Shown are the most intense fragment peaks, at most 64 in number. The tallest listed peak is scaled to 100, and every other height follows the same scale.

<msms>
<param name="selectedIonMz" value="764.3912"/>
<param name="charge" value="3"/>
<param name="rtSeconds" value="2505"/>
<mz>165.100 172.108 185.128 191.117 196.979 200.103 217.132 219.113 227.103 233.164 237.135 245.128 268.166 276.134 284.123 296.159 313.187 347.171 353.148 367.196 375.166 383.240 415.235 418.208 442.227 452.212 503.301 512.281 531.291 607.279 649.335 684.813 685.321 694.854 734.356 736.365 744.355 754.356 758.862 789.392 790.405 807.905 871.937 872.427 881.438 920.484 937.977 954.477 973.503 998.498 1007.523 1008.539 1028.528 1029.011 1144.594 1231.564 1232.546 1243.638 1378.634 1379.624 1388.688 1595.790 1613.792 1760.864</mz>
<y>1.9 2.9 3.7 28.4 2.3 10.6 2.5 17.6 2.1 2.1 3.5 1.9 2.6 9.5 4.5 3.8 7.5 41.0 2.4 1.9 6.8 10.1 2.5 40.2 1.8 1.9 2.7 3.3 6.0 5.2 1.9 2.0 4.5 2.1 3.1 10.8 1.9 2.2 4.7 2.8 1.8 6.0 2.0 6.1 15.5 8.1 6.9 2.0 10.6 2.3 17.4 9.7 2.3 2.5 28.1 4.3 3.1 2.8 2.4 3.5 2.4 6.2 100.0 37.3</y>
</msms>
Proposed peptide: AFQAIFPEGSVHSLASHEHVK (prob. 0.99)
PTMs: none; Elemental formula: C104H155N29O30; Theoretical neutral mass: 2290.1495 Da; Mass error: +1.0 ppm; Intensity explained: 81%; Cleavages seen: 13 of 20; From protein: Protein-serine/threonine kinase (SMACR_01802, A0A8S9A082); Protein positions: 40-60; Species: Sordaria macrospora
Fragment ions: {"y3": 383.240, "y4": 512.281, "y5": 649.335, "y6": 736.365, "y8": 920.484, "y9": 1007.523, "y10": 1144.594, "y11": 1243.638, "y15": 1613.792, "y16": 1760.864, "b2": 219.113, "b3": 347.171, "b4": 418.208, "b5": 531.291, "y7-H2O": 789.392, "y15-H2O": 1595.790, "y16-H2O++": 871.937, "y16-NH3++": 872.427, "y19-NH3++": 1028.528, "b14-NH3++": 734.356, "b17-H2O++": 881.438, "a2": 191.117, "int. QA-CO": 172.108, "int. AI": 185.128, "int. QA": 200.103, "int. FP-CO": 217.132, "int. PE": 227.103, "int. VH": 237.135, "int. FP": 245.128, "int. FQ": 276.134, "int. PEG": 284.123, "int. QAI": 313.187, "int. PEGSVH": 607.279}

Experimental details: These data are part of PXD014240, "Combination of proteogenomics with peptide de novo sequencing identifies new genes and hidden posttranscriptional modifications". Biological source: Sordaria macrospora. Recorded for this sample: strain: R19027 (wild type); genotype: wild type; genome: PRJNA391581; material: mycelium; time: 7 days; medium: BMM liquid medium; method: trypsin digestion, pH 8. enzyme=trypsin.